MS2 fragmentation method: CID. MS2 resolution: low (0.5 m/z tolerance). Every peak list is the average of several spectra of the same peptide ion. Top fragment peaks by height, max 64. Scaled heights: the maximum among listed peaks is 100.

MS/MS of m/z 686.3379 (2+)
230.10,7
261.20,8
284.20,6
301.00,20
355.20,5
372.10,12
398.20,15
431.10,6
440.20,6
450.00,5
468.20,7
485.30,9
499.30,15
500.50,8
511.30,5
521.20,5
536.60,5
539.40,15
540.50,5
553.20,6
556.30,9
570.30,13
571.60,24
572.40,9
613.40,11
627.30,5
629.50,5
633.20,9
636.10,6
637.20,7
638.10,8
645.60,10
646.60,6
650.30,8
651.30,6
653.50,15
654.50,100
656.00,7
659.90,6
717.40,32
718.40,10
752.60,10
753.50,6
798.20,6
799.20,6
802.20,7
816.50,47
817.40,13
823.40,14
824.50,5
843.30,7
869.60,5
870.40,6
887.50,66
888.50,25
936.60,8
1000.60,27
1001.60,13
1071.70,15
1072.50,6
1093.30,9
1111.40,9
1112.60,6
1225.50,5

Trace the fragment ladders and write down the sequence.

From precursor m/z 686.3379 and charge 2+, the neutral mass comes to 1370.661 Da.

y series from the C-terminal end, starting value H2O + H+ (19.018):
y2 261.20: +242.18 = a gap, perhaps E + L/I, or K/Q + N
y3 398.20: +137.00 = H
y4 499.30: +101.10 = T
y5 570.30: +71.00 = A
y6 717.40: +147.10 = a mass that would fit F, or M(+15.99)
y7 816.50: +99.10 = V
y8 887.50: +71.00 = A
y9 1000.60: +113.10 = L/I
y10 1071.70: +71.10 = A
From the last y ion to the whole peptide (MH+): 299.97 = a gap, perhaps H + Y, or N + W

Take a proton (1.007) as the start and read the b series from the N-terminus:
b2 230.10: +229.09 = a gap, perhaps D + N, or K/Q + T
b3 301.00: +70.90 = A
b4 372.10: +71.10 = A
b5 485.30: +113.20 = L/I
b6 556.30: +71.00 = A
b? 1225.50: +669.20 = a stretch that the mass alone does not identify
Last b -> MH+ - H2O (whole peptide): 128.16 = K/Q

Joining the ladders at b 1225.50 and y 261.20: 114.02 = N

What the steps support is (229.09 Da)AALAV(147.10 Da)ATHN(K/Q); they leave the rest open. L is written for L/I.

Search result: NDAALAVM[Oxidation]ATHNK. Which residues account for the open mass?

ND accounts for the 229.09 gap (calc. 229.070).
M[Oxidation] accounts for the 147.10 gap (calc. 147.035).
Calculated mass 1370.661 Da; observed 1370.661 Da.

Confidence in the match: 0.99
Peak labels: y2 at 261.20, y3 at 398.20, y4 at 499.30, y5 at 570.30, y6 at 717.40, y7 at 816.50, y8 at 887.50, y9 at 1000.60, y10 at 1071.70, y12²⁺ at 629.50, b2 at 230.10, b3 at 301.00, b4 at 372.10, b5 at 485.30, b6 at 556.30, b12 at 1225.50, b12²⁺ at 613.40, y8-H2O at 869.60, y8-NH3 at 870.40, b3-NH3 at 284.20, b4-NH3 at 355.20, b5-NH3 at 468.20, y6 iso1 at 718.40, y7 iso1 at 817.40, y8 iso1 at 888.50, y9 iso1 at 1001.60, y10 iso1 at 1072.50